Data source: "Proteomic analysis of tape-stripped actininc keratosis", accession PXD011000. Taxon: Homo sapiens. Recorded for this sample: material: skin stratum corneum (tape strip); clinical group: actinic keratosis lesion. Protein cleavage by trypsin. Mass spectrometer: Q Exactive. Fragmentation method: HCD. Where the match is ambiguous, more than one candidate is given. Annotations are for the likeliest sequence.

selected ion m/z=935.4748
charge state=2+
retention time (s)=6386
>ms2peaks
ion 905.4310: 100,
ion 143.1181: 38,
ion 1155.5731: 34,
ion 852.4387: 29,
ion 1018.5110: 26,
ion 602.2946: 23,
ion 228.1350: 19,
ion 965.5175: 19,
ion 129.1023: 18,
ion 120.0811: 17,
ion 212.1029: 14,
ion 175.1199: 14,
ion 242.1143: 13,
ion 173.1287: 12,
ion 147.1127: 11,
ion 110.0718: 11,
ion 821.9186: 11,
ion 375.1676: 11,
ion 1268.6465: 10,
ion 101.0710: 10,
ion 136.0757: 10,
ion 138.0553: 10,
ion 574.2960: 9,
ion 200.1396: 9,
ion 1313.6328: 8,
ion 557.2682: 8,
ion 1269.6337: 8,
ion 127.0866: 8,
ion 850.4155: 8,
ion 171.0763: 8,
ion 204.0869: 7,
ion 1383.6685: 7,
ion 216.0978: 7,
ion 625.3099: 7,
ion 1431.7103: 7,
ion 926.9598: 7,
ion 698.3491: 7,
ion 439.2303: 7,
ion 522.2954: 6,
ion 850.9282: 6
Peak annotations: y(1) 175.1199; y(7) 905.4310; y(8) 1018.5110; y(9) 1155.5731; y(10) 1268.6465; y(11) 1431.7103; y(13)^2 821.9186; y(14)^2 850.4155; b(2) 228.1350; b(4) 439.2303; b(5) 602.2946; b(7) 852.4387; b(8) 965.5175; b(6)-NH3 698.3491; a(1) 143.1181; a(2) 200.1396; a(5) 574.2960; precursor-NH3^2 926.9598; internal PN 212.1029; internal PNY 375.1676; internal PNYLH 625.3099; Imm-H 110.0718; Imm-Y 136.0757
Possible sequences: {"[+57.0215]-LGPNYLHIPVNC[+57.0215]PYR": "85%", "anything else": "15%"}
Modified residues: carbamidomethylation on the N-terminus and carbamidomethylation on C12 | Formula: C85H128N24O22S | Share of listed intensity explained: 72% | Bond coverage: 8 of 14 | From protein: Catalase (CAT, P04040) | Residues: 366-380 | Measured neutral mass: 1868.935 Da